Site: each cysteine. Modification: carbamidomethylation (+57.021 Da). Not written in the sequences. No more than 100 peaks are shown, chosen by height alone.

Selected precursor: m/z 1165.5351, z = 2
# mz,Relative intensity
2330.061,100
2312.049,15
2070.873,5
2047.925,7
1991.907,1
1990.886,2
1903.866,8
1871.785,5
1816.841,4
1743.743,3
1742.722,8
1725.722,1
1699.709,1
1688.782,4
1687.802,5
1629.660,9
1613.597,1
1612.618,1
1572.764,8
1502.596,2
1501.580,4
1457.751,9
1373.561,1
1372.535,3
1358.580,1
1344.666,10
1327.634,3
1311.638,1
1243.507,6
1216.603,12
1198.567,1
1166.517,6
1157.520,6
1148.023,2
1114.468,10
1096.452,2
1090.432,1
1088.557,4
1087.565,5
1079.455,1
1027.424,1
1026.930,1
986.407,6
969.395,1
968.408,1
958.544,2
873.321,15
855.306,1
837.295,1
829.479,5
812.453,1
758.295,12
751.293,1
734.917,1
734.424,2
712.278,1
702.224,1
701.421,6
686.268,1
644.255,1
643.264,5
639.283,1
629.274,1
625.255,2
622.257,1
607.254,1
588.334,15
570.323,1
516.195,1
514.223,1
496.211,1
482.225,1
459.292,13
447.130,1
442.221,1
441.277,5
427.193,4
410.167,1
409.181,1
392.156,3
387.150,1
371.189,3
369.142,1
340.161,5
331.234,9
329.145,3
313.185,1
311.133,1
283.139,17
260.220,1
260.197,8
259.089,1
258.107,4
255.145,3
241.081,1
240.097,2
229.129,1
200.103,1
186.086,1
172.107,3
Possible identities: {"PGQGSSEDDLQEEEQIEQAIK": "99%"}
Modified residues: none
Formula: C95H152N26O42
Precursor mass error: -0.0 ppm
Matched intensity: 82%
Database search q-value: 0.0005
Measured neutral mass: 2329.056 Da
Cleavage: one end was not made by the enzyme
Matched peaks: 172.107 -> internal-QA-28; 186.086 -> internal-GQ; 200.103 -> internal-QA; 240.097 -> internal-QE-18; 255.145 -> a3; 258.107 -> internal-QE; 260.197 -> y2; 283.139 -> b3; 311.133 -> internal-EQA-18; 313.185 -> internal-QAI; 329.145 -> internal-EQA; 331.234 -> y3; 340.161 -> b4; 369.142 -> internal-QEE-18; 371.189 -> internal-LQE; 387.150 -> internal-QEE; 409.181 -> b5-18; 410.167 -> b5-17; 427.193 -> b5; 459.292 -> y4; 496.211 -> b6-18; 514.223 -> b6; 516.195 -> internal-QEEE; 570.323 -> y5-18; 588.334 -> y5; 625.255 -> b7-18; 643.264 -> b7; 701.421 -> y6; 758.295 -> b8; 812.453 -> y7-17; 829.479 -> y7; 855.306 -> b9-18; 873.321 -> b9; 968.408 -> b10-18; 986.407 -> b10; 1087.565 -> y9; 1096.452 -> b11-18; 1114.468 -> b11; 1216.603 -> y10; 1243.507 -> b12; 1327.634 -> y11-17; 1344.666 -> y11; 1372.535 -> b13; 1457.751 -> y12; 1501.580 -> b14; 1572.764 -> y13; 1612.618 -> b15-17; 1629.660 -> b15; 1687.802 -> y14; 1725.722 -> b16-17; 1742.722 -> b16; 1816.841 -> y15; 1871.785 -> b17; 1903.866 -> y16; 1990.886 -> y17; 2047.925 -> y18; 2070.873 -> b19; 2330.061 -> precursor

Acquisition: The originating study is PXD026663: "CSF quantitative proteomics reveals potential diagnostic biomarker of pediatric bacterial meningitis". The sample is from Homo sapiens. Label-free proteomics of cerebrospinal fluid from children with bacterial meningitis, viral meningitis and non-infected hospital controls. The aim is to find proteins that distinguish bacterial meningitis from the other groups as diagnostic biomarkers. Conditions of this sample: material: cerebrospinal fluid. Digestion of the proteins employed trypsin. Tandem mass spectra were obtained on Q Exactive. Peaks come from MaxQuant's processed lists, in which most multiply charged fragments are given as 1+.